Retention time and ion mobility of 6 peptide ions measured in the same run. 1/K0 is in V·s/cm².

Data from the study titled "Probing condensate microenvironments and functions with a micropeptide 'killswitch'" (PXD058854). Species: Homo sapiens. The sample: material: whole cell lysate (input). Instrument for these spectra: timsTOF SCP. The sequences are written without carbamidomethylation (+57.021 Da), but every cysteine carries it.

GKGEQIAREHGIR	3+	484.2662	11.5	0.772
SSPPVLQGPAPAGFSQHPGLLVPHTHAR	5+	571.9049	36.1	0.901
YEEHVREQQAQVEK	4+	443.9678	11.9	0.795
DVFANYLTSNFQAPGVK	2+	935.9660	49.1	1.126
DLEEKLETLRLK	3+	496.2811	37.6	0.780
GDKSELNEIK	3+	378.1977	15.1	0.711